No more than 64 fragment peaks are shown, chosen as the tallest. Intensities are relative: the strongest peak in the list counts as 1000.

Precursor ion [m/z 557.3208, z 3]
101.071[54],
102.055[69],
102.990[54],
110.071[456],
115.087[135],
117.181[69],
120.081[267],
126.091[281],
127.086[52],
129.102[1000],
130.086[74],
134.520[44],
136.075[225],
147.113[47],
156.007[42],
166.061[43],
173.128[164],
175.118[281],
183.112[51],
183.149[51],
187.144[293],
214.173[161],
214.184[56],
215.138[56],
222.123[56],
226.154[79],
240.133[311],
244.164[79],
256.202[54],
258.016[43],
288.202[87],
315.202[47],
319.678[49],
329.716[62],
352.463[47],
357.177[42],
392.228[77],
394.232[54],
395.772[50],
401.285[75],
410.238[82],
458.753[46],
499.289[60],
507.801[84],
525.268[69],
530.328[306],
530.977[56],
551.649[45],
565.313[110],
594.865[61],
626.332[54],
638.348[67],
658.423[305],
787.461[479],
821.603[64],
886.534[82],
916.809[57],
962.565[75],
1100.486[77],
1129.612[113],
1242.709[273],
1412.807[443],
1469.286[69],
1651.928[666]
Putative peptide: EKK(ac)LDQVEKELLR (probable); or EK(ac)KLDQVEKELLR (unlikely)
Localization is not certain.
Elemental formula: C73H128N20O24
Calculated monoisotopic mass: 1668.9410 Da
Bonds covered: 11 of 12
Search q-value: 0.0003
Protein match: ATP synthase peripheral stalk subunit OSCP, mitochondrial (Atp5po, Q9DB20)
Location: 52-64
Observed mass: 1668.941 Da
Order taken from the database: E1-K2
Peaks accounted for (best match):
imm(Q) 101.07
a1 102.06
imm(K(ac)-NH3) 126.09
y1 175.12
b2-H2O 240.13
y2 288.20
b5-H2O++ 319.68
y5++ 329.72
internal LDQ 357.18
y6++ 394.23
y3 401.29
b3-H2O 410.24
y8-NH3++ 499.29
y8++ 507.80
y4 530.33
prec-NH3+++ 551.65
y9++ 565.31
b10-H2O++ 626.33
b5-H2O 638.35
y5 658.42
y6 787.46
y7 886.53
y9 1129.61
y10 1242.71
y11 1412.81

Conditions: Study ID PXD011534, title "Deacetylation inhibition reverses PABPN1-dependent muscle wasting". The sample was sourced from Mus musculus. Recorded for this sample: genotype: PABPN1 knockdown (shRNA); extract: acetyl-lysine peptide enrichment. Proteolytic enzyme: trypsin. Acquisition was done on Q Exactive.